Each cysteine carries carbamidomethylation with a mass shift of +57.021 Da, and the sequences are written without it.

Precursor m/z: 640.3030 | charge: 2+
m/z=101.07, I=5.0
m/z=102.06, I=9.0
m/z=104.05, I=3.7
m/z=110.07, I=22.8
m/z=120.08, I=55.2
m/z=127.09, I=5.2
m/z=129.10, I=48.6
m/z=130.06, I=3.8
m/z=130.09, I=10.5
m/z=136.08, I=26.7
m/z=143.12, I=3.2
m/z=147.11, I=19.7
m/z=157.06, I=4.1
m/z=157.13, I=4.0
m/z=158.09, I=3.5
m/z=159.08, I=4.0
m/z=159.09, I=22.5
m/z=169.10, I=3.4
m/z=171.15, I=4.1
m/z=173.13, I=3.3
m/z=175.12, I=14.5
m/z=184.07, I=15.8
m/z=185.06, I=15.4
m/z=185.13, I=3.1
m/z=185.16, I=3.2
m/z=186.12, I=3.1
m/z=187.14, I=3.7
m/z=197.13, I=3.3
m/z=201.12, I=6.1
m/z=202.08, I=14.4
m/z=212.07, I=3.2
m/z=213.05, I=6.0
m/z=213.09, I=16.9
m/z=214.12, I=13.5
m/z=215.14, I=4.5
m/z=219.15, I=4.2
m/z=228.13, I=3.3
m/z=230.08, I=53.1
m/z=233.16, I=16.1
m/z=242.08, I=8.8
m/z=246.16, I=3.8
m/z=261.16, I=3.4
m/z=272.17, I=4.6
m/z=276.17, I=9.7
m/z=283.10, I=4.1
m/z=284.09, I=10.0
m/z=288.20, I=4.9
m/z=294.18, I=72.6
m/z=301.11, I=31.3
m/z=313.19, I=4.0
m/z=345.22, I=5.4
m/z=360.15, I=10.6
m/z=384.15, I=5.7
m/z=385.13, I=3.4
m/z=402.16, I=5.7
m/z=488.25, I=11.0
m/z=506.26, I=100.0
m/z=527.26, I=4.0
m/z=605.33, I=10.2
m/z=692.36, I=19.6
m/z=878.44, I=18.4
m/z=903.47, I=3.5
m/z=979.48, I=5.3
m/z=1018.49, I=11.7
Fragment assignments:
m/z 147.11: y1 +K
m/z 294.18: y2 +F
m/z 506.26: y4 +PD
m/z 605.33: y5 +V
m/z 692.36: y6 +S
m/z 878.44: y7 +W
m/z 979.48: y8 +T
m/z 230.08: b2 +ND
m/z 301.11: b3 +A
m/z 402.16: b4 +T
m/z 129.10: y1-H2O
m/z 130.09: y1-NH3
m/z 276.17: y2-H2O
m/z 488.25: y4-H2O
m/z 212.07: b2-H2O
m/z 213.05: b2-NH3
m/z 283.10: b3-H2O
m/z 284.09: b3-NH3
m/z 384.15: b4-H2O
m/z 385.13: b4-NH3
m/z 202.08: a2
m/z 197.13: int. VP
m/z 213.09: int. PD
m/z 360.15: int. PDF
m/z 120.08: immonium F
m/z 159.09: immonium W
Suggested sequence: NDATWSVPDFK
Match probability: 99%
Could also be: none close
PTMs: none; Molecular formula: C58H82N14O19; Monoisotopic mass: 1278.5881 Da; Matched intensity: 68%; Bonds covered: 8 of 10; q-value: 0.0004; Protein: Uncharacterized protein (DPMN_012695, A0A9D4N6H0); Position in protein: 876-886; Taxon: Dreissena polymorpha; Order not fixed by the main ion series: N1-D2, P8-D9

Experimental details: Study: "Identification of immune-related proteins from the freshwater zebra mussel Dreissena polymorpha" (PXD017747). This sample is of Dreissena polymorpha origin. Digest: trypsin. Mass spectrometer: Q Exactive HF.